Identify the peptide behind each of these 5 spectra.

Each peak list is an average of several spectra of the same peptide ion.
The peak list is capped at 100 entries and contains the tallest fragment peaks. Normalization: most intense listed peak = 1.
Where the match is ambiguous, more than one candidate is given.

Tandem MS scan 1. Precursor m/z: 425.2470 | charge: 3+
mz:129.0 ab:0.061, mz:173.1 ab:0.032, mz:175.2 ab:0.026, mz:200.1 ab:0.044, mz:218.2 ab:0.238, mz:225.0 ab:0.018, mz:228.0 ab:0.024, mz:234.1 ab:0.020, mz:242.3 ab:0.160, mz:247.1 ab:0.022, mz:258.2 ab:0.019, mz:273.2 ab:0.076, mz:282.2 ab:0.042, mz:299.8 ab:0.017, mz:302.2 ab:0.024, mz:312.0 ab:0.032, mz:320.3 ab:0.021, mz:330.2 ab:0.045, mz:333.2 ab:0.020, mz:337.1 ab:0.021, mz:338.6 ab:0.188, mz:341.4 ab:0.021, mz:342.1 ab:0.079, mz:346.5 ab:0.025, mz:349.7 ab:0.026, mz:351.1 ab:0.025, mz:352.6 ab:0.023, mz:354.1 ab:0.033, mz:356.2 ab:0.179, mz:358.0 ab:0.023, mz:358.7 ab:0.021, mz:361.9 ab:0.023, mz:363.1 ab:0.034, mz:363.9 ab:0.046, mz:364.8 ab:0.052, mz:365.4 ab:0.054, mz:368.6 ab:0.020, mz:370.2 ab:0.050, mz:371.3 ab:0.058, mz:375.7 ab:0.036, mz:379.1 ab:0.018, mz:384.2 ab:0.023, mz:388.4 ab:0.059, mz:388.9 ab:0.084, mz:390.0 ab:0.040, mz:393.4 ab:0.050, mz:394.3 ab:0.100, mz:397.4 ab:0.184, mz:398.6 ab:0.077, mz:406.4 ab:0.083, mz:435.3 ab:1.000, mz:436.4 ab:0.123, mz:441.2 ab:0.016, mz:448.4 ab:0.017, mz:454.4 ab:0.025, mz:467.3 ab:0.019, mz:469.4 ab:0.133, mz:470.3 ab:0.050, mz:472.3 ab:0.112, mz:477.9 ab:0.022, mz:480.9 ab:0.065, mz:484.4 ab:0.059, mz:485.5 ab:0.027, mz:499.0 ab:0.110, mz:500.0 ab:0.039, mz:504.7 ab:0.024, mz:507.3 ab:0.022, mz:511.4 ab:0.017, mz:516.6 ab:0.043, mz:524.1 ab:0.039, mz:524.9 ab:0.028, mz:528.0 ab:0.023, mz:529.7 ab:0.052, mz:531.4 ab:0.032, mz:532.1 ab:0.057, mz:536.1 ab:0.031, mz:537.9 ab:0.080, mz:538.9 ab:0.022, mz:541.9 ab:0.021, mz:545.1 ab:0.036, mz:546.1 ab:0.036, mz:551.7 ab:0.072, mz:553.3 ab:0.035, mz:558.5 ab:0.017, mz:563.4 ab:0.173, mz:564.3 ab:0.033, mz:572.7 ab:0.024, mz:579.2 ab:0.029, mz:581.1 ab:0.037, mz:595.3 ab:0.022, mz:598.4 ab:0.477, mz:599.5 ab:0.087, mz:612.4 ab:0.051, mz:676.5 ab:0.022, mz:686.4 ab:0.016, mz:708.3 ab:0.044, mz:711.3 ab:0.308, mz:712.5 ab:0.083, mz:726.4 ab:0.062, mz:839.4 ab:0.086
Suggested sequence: KNILELQPYR, probability 99%
Modifications: none
Fragment annotation:
175.2 y1
218.2 y3(2+)
338.6 y5(2+)
356.2 b3 or b6(2+)
394.3 y6-H2O(2+)
435.3 y3
436.4 y3 iso1
469.4 b4
470.3 b4 iso1
563.4 y4
564.3 y4 iso1
598.4 b5
599.5 b5 iso1
676.5 y5
711.3 b6
839.4 b7

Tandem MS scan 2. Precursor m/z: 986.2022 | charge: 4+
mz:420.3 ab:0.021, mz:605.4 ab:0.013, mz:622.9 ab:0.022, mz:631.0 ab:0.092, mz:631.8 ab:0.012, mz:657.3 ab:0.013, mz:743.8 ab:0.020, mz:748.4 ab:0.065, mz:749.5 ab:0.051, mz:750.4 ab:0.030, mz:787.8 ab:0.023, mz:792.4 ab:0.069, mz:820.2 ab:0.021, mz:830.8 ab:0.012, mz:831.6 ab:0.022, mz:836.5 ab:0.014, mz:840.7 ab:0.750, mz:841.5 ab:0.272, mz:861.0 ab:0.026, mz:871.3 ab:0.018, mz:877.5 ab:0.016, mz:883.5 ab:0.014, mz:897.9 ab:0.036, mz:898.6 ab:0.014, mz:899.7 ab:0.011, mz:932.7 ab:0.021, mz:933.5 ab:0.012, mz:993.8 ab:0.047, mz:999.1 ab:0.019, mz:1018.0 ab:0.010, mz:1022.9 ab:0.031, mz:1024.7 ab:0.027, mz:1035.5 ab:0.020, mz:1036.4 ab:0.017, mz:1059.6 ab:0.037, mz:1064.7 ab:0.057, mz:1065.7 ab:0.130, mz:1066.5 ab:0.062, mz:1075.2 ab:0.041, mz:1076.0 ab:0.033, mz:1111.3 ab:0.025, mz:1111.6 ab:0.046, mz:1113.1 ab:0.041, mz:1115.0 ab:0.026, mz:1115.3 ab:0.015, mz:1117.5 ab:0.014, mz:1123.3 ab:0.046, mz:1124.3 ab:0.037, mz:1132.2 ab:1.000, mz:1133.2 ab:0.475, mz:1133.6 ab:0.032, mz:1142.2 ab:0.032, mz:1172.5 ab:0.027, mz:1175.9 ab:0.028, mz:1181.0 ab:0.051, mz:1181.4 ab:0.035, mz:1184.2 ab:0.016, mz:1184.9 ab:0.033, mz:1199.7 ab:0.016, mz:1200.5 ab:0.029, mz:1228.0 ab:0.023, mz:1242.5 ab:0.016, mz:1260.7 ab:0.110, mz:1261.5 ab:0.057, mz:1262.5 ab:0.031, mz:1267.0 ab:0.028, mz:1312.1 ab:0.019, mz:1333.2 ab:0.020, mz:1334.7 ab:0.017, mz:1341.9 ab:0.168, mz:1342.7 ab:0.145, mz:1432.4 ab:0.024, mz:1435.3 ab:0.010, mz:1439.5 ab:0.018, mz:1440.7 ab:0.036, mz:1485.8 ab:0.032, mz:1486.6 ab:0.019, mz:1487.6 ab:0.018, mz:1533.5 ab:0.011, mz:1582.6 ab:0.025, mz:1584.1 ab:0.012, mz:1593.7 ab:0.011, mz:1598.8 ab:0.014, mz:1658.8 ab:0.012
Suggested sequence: KEEFAPSSSTPSADSAKPETTNPPPQPQASEPMEEDK, probability 99%
Modifications: none
Fragment annotation:
631.0 y11(2+)
748.4 y6
840.7 y15(2+)
861.0 b17(2+)
1024.7 b20(2+)
1064.7 b10
1065.7 b31(3+)
1111.6 y20(2+)
1132.2 b22(2+)
1175.9 y21(2+)
1260.7 y11
1261.5 y11 iso1
1341.9 b26(2+)
1485.8 y13

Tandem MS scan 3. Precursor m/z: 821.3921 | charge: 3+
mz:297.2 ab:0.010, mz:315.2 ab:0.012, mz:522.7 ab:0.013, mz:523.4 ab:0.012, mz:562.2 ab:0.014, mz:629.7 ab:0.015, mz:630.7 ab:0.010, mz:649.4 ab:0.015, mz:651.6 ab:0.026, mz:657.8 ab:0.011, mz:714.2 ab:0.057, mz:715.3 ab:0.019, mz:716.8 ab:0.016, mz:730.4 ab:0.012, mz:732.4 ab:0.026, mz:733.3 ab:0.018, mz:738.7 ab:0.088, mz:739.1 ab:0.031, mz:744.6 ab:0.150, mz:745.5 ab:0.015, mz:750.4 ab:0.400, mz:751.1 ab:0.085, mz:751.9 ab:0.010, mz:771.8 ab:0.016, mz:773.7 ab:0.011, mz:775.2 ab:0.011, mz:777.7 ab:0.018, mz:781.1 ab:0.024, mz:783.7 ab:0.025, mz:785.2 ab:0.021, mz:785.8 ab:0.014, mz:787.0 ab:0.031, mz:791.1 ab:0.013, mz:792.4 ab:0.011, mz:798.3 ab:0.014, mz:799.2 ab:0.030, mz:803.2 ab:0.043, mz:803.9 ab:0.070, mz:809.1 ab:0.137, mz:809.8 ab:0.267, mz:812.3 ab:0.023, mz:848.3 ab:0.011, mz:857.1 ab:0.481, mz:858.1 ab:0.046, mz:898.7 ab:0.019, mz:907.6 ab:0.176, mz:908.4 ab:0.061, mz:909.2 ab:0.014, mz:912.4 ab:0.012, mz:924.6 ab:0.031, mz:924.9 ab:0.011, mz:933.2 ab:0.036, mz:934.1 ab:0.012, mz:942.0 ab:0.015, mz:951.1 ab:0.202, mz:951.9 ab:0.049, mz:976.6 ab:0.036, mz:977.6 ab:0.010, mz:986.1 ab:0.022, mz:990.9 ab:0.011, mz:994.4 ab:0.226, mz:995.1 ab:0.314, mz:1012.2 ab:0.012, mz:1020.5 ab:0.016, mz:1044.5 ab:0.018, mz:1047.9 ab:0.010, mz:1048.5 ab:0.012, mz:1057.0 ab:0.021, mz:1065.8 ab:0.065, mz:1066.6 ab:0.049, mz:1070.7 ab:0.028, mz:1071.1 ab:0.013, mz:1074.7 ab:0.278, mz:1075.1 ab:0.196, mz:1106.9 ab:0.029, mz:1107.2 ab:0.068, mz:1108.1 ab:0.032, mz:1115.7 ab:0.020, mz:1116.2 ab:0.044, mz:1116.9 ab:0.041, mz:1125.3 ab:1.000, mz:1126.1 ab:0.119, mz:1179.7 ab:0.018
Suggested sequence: NVTC[Carbamidomethyl]SSTPNNETIHDQLFAVSK, probability 99%
Modifications: carbamidomethylation on C4
Fragment annotation:
732.4 b7-H2O
744.6 y20-H2O(3+)
750.4 b7
857.1 y15(2+)
907.6 y8
908.4 y8 iso1
951.1 y17(2+)
994.4 y18(2+)
1074.7 y19(2+)
1116.2 y20-H2O(2+)
1125.3 y20(2+)

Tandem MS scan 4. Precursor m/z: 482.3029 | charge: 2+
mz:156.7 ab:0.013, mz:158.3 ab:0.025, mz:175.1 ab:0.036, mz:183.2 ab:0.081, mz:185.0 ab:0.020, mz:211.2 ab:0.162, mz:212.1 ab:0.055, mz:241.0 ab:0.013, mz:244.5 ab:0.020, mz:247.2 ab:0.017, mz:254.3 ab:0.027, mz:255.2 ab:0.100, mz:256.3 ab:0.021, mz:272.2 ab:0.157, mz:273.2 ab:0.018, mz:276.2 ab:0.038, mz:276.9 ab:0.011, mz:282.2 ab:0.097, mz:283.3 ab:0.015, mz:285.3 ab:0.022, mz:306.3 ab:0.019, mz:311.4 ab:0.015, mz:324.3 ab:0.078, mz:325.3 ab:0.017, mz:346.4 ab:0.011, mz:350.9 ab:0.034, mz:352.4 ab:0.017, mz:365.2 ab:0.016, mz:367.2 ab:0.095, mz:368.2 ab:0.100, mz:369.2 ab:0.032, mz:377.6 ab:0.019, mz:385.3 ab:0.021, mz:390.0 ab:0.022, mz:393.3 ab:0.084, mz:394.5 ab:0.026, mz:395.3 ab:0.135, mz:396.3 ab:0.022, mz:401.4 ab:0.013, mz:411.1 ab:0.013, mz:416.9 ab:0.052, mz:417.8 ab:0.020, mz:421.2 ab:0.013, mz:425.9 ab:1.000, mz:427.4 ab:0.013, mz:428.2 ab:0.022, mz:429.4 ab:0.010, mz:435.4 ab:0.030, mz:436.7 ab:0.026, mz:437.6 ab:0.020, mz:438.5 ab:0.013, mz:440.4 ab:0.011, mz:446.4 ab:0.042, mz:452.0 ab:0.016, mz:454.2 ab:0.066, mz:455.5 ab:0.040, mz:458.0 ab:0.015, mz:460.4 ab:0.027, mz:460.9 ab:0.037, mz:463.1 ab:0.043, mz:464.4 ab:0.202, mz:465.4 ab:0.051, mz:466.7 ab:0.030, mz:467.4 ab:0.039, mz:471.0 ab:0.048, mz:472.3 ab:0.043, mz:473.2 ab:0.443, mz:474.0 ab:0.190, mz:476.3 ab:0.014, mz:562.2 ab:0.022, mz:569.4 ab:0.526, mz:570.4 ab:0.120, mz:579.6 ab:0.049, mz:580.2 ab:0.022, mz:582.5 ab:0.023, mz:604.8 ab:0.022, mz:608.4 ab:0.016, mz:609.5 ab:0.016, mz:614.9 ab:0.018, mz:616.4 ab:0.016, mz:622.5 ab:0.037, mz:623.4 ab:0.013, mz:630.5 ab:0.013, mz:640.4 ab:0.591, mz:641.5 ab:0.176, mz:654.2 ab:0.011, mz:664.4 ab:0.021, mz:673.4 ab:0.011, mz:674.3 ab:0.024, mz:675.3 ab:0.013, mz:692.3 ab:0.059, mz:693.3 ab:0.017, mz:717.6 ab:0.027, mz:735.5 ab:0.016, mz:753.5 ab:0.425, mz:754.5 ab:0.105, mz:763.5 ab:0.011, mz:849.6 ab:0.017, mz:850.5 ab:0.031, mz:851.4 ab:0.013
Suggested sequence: LPIASPIPR, probability 95%
Modifications: none
Fragment annotation:
175.1 y1
183.2 a2
211.2 b2
255.2 y2-NH3
272.2 y2
324.3 b3
367.2 y3-H2O
368.2 y3-NH3 or y7-H2O(2+)
385.3 y3
395.3 b4
396.3 b4 iso1
425.9 y8(2+)
464.4 b5-H2O
473.2 prec-H2O(2+)
569.4 y5
570.4 y5 iso1
640.4 y6
641.5 y6 iso1
753.5 y7
754.5 y7 iso1
850.5 y8
851.4 y8 iso1

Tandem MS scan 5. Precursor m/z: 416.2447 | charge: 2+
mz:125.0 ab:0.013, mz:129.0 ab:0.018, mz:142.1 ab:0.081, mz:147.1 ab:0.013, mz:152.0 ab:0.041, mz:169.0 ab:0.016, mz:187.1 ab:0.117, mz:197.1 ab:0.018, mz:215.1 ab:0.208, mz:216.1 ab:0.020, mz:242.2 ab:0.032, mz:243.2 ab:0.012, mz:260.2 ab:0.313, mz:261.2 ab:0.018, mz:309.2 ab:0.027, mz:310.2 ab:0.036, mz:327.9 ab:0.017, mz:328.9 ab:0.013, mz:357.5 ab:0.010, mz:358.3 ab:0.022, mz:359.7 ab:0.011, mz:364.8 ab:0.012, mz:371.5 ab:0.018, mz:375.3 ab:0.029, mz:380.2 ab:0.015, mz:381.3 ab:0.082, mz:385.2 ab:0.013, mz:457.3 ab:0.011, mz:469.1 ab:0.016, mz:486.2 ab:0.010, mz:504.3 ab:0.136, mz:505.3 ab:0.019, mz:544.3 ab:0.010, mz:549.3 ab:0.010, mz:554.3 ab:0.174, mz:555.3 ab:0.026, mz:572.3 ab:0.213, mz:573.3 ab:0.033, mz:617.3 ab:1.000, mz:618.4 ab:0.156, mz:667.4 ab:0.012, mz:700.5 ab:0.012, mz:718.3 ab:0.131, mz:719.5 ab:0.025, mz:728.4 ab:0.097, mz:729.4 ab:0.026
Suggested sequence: LTIEDLK, probability 99%
Modifications: none
Fragment annotation:
187.1 a2
215.1 b2
242.2 y2-H2O
260.2 y2
309.2 y5(2+)
310.2 b3-H2O
358.3 y3-NH3
375.3 y3
504.3 y4
505.3 y4 iso1
554.3 b5-H2O
572.3 b5
573.3 b5 iso1
617.3 y5
618.4 y5 iso1
718.3 y6

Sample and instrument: Taxonomy: Schizosaccharomyces pombe. MS/MS fragmentation: CID. Low-resolution MS/MS; allow 0.5 m/z on fragment masses.